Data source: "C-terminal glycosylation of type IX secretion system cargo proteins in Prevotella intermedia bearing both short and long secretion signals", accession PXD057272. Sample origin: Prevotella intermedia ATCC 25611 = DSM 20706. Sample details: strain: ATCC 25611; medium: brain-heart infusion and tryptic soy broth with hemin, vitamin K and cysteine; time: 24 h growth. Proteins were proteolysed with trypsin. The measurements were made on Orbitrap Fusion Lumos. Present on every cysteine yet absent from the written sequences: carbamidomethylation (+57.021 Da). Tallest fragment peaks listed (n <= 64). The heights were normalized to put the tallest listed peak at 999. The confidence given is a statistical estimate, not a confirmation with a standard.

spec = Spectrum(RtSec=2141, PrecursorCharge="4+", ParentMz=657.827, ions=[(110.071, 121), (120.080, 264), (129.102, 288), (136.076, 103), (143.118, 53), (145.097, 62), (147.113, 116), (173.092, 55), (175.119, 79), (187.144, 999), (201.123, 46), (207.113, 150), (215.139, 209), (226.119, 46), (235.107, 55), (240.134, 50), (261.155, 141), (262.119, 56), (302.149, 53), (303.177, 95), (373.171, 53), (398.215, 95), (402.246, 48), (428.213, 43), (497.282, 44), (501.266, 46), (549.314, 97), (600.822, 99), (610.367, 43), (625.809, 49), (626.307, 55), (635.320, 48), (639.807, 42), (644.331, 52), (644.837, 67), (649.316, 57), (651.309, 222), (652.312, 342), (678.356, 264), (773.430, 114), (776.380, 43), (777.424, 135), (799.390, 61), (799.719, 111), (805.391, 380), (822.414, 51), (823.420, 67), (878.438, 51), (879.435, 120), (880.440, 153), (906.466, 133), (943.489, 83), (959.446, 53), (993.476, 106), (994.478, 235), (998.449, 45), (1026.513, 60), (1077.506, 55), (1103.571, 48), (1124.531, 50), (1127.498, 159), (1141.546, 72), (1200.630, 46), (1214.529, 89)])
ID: TLSFESYRDLESPSDKYLVHNK (firm, 99%)
Molecular formula: C117H178N30O39 | Calculated monoisotopic mass: 2627.2867 Da | Intensity explained: 45% | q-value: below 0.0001 | Precursor neutral mass: 2627.279 Da | Order taken from the database: T1-L2, F4-E11, P13-K16
Assigned peaks:
110.071: imm(H)
120.080: imm(F)
129.102: y1-H2O
136.076: imm(Y)
147.113: y1
187.144: a2
215.139: b2
261.155: y2
398.215: y3
428.213: internal-PSDK
497.282: y4
600.822: y10++
610.367: y5
644.331: y11++
644.837: y11++ iso1
773.430: y6
776.380: y19+++
805.391: y20+++
1200.630: y10
Likely also present: FGGM[Oxidation]EVEFVGAR/2 at m/z 657.81, with y1 175.119, b3 262.119, y3 303.177, y4 402.246, y5 549.314, y6 678.356, y7 777.424, y8 906.466